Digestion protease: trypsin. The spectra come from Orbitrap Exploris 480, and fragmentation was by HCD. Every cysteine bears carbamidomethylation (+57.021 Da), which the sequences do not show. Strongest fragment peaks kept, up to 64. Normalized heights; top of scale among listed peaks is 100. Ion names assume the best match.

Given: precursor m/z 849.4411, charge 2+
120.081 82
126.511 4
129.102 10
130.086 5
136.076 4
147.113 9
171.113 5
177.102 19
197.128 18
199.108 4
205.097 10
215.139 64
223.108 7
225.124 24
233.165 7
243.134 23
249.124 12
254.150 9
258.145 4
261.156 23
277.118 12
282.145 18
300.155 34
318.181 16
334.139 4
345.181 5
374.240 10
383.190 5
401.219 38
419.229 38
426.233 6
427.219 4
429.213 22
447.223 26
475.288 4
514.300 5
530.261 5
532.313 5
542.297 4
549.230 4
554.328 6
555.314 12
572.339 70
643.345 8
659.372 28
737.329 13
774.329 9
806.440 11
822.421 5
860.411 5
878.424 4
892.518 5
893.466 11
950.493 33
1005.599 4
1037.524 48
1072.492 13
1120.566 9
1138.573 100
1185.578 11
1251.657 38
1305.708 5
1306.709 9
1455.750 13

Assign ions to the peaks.
147.113	y1
261.156	y2
374.240	y3
475.288	y4
572.339	y5
659.372	y6
806.440	y7
893.466	y8
950.493	y9
1037.524	y10
1138.573	y11
1251.657	y12
1455.750	y14
243.134	b2
300.155	b3
447.223	b4
129.102	y1-H2O
130.086	y1-NH3
554.328	y5-H2O
555.314	y5-NH3
1120.566	y11-H2O
225.124	b2-H2O
282.145	b3-H2O
429.213	b4-H2O
542.297	b5-H2O
643.345	b6-H2O
215.139	a2
419.229	a4
171.113	internal IG
177.102	internal GF-CO
199.108	internal PT
205.097	internal GF
318.181	internal IGF
426.233	internal PTLN
120.081	Imm-F

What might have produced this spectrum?
* EIGFITSGSFSPTLNK 0.99

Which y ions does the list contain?
y1, y2, y3, y4, y5, y6, y7, y8, y9, y10, y11, y12 and y14.

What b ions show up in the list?
b2, b3 and b4.

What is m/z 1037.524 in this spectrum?
The peak at m/z 1037.524 comes from y10, that is, the last 10 residues (SGSFSPTLNK), charge 1+.